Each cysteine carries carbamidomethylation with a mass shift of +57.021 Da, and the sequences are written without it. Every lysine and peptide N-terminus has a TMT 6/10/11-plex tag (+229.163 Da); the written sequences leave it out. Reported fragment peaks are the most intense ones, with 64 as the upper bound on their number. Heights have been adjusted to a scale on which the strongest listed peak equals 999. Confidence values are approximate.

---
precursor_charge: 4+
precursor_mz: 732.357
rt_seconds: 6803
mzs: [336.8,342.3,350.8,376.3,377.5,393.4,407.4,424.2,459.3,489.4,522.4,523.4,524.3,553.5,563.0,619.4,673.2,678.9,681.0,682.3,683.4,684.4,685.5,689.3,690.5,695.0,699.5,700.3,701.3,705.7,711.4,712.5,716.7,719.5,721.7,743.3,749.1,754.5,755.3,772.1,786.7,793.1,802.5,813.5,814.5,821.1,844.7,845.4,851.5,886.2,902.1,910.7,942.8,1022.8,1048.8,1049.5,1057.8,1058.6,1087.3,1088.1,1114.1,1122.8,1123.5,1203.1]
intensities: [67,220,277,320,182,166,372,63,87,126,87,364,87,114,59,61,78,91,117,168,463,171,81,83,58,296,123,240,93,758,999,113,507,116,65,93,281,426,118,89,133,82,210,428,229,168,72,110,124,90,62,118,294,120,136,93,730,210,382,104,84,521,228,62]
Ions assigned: 376.3 -> y1 +K; 523.4 -> y2 +M[Oxidation]; 683.4 -> y3 +C; 342.3 -> y3^2+; 754.5 -> y4 +A; 522.4 -> y6^2+ +CE; 902.1 -> y12^2+; 673.2 -> y14^3+ +TL; 1057.8 -> y15^2+ +P; 705.7 -> y15^3+; 424.2 -> b2 +GH; 700.3 -> b4 +EF; 350.8 -> b4^2+; 813.5 -> b5 +I; 407.4 -> b5^2+; 563.0 -> b8^2+ +PTL; 786.7 -> b11^2+ +YHF; 942.8 -> b14^2+ +PTN; 1022.8 -> b15^2+ +C; 1087.3 -> b16^2+ +E; 1122.8 -> b17^2+ +A; 749.1 -> b17^3+; 682.3 -> b4-H2O or b15^3+; 524.3 -> y2 iso1; 684.4 -> y3 iso1; 701.3 -> b4 iso1; 755.3 -> y4 iso1; 814.5 -> b5 iso1
Candidates:
1) GHEFIPTLYHFPTNCEACM[Oxidation]K	very strong
Modified residues: oxidation on M19
Cleavages seen: 12 of 19
Protein match: Rho-associated protein kinase 2 (ROCK2, O75116)
Organism: Homo sapiens

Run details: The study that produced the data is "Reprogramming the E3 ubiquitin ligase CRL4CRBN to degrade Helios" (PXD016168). The sample was sourced from Homo sapiens. Sample conditions: run type: fraction series; strain: Jurkat; material: cells; health: T-cell acute lymphoblastic leukemia cell line; time: 4 hours; tmt channels: vehicle (DMSO) x3, ALV1 1 µM, ALV2 1 µM; fraction: 2. Protein cleavage by trypsin. Acquisition details: instrument Orbitrap Fusion Lumos, fragmentation CID. The fragment scans are low resolution (about ±0.5 m/z).